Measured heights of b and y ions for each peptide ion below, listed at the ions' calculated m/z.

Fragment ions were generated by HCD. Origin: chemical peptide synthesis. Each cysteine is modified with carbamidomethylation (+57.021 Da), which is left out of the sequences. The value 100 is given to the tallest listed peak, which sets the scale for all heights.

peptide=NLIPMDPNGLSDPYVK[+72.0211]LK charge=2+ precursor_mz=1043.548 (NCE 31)
1) 147.113 | 7 (y1)
2) 228.134 | 100 (b2)
3) 260.197 | 9 (y2)
4) 341.218 | 82 (b3)
5) 438.271 | 3 (b4)
6) 460.313 | 15 (y3)
7) 559.381 | 7 (y4)
8) 684.339 | 1 (b6)
9) 701.882 | 22 (y12++)
10) 722.445 | 1 (y5)
11) 759.396 | 5 (y13++)
12) 781.391 | 1 (b7)
13) 819.497 | 55 (y6)
14) 824.916 | 2 (y14++)
15) 873.443 | 63 (y15++)
16) 929.985 | 4 (y16++)
17) 934.524 | 5 (y7)
18) 1021.556 | 17 (y8)
19) 1134.641 | 3 (y9)
20) 1191.662 | 6 (y10)
21) 1267.599 | 2 (b12)
22) 1305.705 | 2 (y11)
23) 1402.758 | 44 (y12)
24) 1517.785 | 9 (y13)
25) 1626.783 | 1 (b15)
26) 1648.825 | 2 (y14)
27) 1745.878 | 35 (y15)
28) 1858.962 | 1 (y16)
29) 1939.983 | 1 (b17)

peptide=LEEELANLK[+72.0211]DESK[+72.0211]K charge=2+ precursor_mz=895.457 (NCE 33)
1) 147.113 | 29 (y1)
2) 243.134 | 100 (b2)
3) 347.229 | 14 (y2)
4) 372.177 | 39 (b3)
5) 434.261 | 26 (y3)
6) 501.219 | 15 (b4)
7) 563.304 | 25 (y4)
8) 678.330 | 36 (y5)
9) 878.447 | 88 (y6)
10) 991.531 | 28 (y7)
11) 1105.573 | 44 (y8)
12) 1176.611 | 94 (y9)
13) 1289.695 | 25 (y10)
14) 1418.737 | 15 (y11)
15) 1547.780 | 24 (y12)

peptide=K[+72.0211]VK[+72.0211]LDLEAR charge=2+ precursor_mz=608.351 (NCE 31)
1) 175.119 | 26 (y1)
2) 246.156 | 43 (y2)
3) 300.192 | 31 (b2)
4) 302.158 | 2 (y5++)
5) 375.199 | 6 (y3)
6) 421.255 | 1 (b6++)
7) 458.759 | 9 (y7++)
8) 488.283 | 21 (y4)
9) 500.308 | 31 (b3)
10) 508.293 | 4 (y8++)
11) 603.310 | 35 (y5)
12) 613.392 | 2 (b4)
13) 716.394 | 40 (y6)
14) 728.419 | 1 (b5)
15) 841.503 | 14 (b6)
16) 916.510 | 100 (y7)
17) 970.546 | 20 (b7)
18) 1015.578 | 18 (y8)

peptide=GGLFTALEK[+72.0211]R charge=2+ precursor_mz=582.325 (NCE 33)
1) 115.050 | 1 (b2)
2) 175.119 | 21 (y1)
3) 228.134 | 31 (b3)
4) 375.203 | 11 (b4)
5) 375.235 | 27 (y2)
6) 476.250 | 4 (b5)
7) 504.278 | 25 (y3)
8) 547.287 | 2 (b6)
9) 617.362 | 49 (y4)
10) 688.399 | 75 (y5)
11) 789.446 | 100 (y6)
12) 936.515 | 40 (y7)

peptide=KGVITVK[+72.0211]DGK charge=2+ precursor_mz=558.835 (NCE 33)
1) 147.113 | 62 (y1)
2) 186.124 | 20 (b2)
3) 204.134 | 43 (y2)
4) 285.192 | 10 (b3)
5) 319.161 | 15 (y3)
6) 519.277 | 30 (y4)
7) 618.346 | 44 (y5)
8) 719.393 | 44 (y6)
9) 832.477 | 34 (y7)
10) 913.535 | 100 (b8)
11) 988.567 | 54 (y9)

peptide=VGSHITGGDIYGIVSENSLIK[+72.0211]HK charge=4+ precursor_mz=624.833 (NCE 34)
1) 147.113 | 13 (y1)
2) 157.097 | 2 (b2)
3) 284.172 | 16 (y2)
4) 381.188 | 12 (b4)
5) 399.248 | 1 (y6++)
6) 412.698 | 11 (b9++)
7) 456.269 | 4 (y7++)
8) 469.241 | 1 (b10++)
9) 484.288 | 31 (y3)
10) 494.272 | 24 (b5)
11) 520.790 | 5 (y8++)
12) 564.306 | 28 (y9++)
13) 579.283 | 1 (b12++)
14) 595.320 | 9 (b6)
15) 597.372 | 18 (y4)
16) 613.841 | 29 (y10++)
17) 652.341 | 4 (b7)
18) 670.383 | 6 (y11++)
19) 698.893 | 27 (y12++)
20) 709.363 | 6 (b8)
21) 710.456 | 9 (y5)
22) 780.425 | 10 (y13++)
23) 793.396 | 1 (b16++)
24) 797.488 | 13 (y6)
25) 824.390 | 100 (b9)
26) 836.967 | 2 (y14++)
27) 911.531 | 22 (y7)
28) 937.474 | 43 (b10)
29) 950.476 | 9 (b19++)
30) 1040.573 | 18 (y8)
31) 1100.537 | 3 (b11)
32) 1127.605 | 47 (y9)
33) 1157.559 | 10 (b12)
34) 1226.674 | 17 (y10)
35) 1270.643 | 1 (b13)
36) 1396.779 | 1 (y12)

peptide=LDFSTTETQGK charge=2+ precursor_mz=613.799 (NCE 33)
1) 147.113 | 100 (y1)
2) 204.134 | 57 (y2)
3) 229.118 | 44 (b2)
4) 332.193 | 11 (y3)
5) 433.241 | 24 (y4)
6) 562.283 | 12 (y5)
7) 663.331 | 24 (y6)
8) 764.378 | 40 (y7)
9) 851.411 | 37 (y8)
10) 998.479 | 25 (y9)
11) 1113.506 | 20 (y10)

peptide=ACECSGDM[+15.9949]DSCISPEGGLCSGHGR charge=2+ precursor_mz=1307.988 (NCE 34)
1) 175.119 | 60 (y1)
2) 232.140 | 100 (y2)
3) 369.199 | 54 (y3)
4) 426.221 | 78 (y4)
5) 513.253 | 72 (y5)
6) 1688.712 | 68 (y16)

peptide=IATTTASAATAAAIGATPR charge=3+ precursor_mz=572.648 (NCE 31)
1) 175.119 | 19 (y1)
2) 185.128 | 27 (b2)
3) 251.143 | 1 (y5++)
4) 272.172 | 16 (y2)
5) 286.176 | 4 (b3)
6) 307.685 | 1 (y6++)
7) 343.203 | 4 (y7++)
8) 373.219 | 7 (y3)
9) 414.240 | 1 (y9++)
10) 444.257 | 18 (y4)
11) 464.764 | 1 (y10++)
12) 488.271 | 3 (b5)
13) 501.278 | 100 (y5)
14) 559.309 | 2 (b6)
15) 614.362 | 34 (y6)
16) 685.399 | 19 (y7)
17) 717.378 | 3 (b8)
18) 756.436 | 19 (y8)
19) 788.415 | 2 (b9)
20) 801.926 | 1 (y18++)
21) 827.473 | 7 (y9)
22) 889.463 | 2 (b10)
23) 928.521 | 4 (y10)
24) 960.500 | 1 (b11)
25) 999.558 | 1 (y11)
26) 1031.537 | 2 (b12)
27) 1070.595 | 2 (y12)
28) 1102.574 | 1 (b13)
29) 1157.627 | 1 (y13)
30) 1228.664 | 1 (y14)

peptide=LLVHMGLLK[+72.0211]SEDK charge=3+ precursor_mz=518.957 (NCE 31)
1) 147.113 | 45 (y1)
2) 227.175 | 32 (b2)
3) 232.155 | 1 (b4++)
4) 262.140 | 36 (y2)
5) 326.186 | 4 (b6++)
6) 339.669 | 18 (y5++)
7) 382.728 | 2 (b7++)
8) 391.182 | 12 (y3)
9) 396.211 | 18 (y6++)
10) 463.303 | 9 (b4)
11) 478.214 | 92 (y4)
12) 481.264 | 10 (y8++)
13) 546.784 | 1 (y9++)
14) 594.343 | 6 (b5)
15) 615.313 | 54 (y10++)
16) 651.365 | 44 (b6)
17) 664.848 | 37 (y11++)
18) 678.330 | 100 (y5)
19) 721.390 | 19 (y12++)
20) 764.449 | 54 (b7)
21) 791.415 | 45 (y6)
22) 877.533 | 16 (b8)
23) 904.499 | 7 (y7)
24) 961.520 | 46 (y8)
25) 1077.649 | 1 (b9)
26) 1092.561 | 41 (y9)
27) 1229.620 | 5 (y10)

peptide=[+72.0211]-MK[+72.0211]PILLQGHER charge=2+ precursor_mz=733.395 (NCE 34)
1) 175.119 | 5 (y1)
2) 204.069 | 5 (b1)
3) 304.162 | 2 (y2)
4) 313.654 | 1 (y5++)
5) 370.196 | 1 (y6++)
6) 404.185 | 17 (b2)
7) 426.738 | 2 (y7++)
8) 441.220 | 2 (y3)
9) 483.280 | 2 (y8++)
10) 498.242 | 10 (y4)
11) 501.238 | 3 (b3)
12) 531.806 | 14 (y9++)
13) 614.322 | 2 (b4)
14) 626.300 | 13 (y5)
15) 631.864 | 3 (y10++)
16) 646.339 | 1 (b10++)
17) 727.406 | 1 (b5)
18) 739.385 | 20 (y6)
19) 852.469 | 27 (y7)
20) 965.553 | 9 (y8)
21) 1062.605 | 100 (y9)
22) 1262.722 | 2 (y10)
23) 1291.672 | 1 (b10)

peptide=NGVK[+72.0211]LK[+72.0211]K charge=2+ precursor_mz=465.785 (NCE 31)
1) 147.113 | 71 (y1)
2) 172.072 | 3 (b2)
3) 271.140 | 32 (b3)
4) 330.718 | 3 (y4++)
5) 347.229 | 50 (y2)
6) 460.313 | 79 (y3)
7) 471.256 | 14 (b4)
8) 584.340 | 8 (b5)
9) 660.429 | 100 (y4)
10) 784.456 | 2 (b6)